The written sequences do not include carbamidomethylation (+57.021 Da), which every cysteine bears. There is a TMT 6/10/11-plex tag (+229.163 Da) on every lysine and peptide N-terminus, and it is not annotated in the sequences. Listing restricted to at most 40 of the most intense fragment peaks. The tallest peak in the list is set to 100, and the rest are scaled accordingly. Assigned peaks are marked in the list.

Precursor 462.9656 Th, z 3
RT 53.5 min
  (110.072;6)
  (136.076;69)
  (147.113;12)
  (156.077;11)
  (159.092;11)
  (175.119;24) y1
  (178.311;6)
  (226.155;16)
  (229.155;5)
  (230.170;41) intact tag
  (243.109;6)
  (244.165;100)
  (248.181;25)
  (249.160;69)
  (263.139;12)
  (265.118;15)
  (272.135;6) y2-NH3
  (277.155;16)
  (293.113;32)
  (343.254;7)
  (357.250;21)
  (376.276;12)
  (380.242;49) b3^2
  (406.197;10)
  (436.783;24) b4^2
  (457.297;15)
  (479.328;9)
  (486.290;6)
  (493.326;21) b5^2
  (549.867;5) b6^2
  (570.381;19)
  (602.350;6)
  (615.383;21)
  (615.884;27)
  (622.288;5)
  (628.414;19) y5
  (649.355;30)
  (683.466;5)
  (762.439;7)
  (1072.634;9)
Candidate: KGDLLLNR
Probability correct: 0.99
Alternative assignments: none
Modified residues: only the fixed ones; Calculated mass: 1385.8760 Da; Precursor mass error: -0.8 ppm; Intensity explained: 23%; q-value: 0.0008; Species: Mus musculus; Observed mass: 1385.875 Da; Order not shown by the fragments: K1-D3

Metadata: The biological source of the sample is Mus musculus. Conditions of this sample: material: jejunal tissue. Proteins were subjected to digestion with trypsin. Mass spectrometer Orbitrap Fusion Lumos, fragmentation HCD.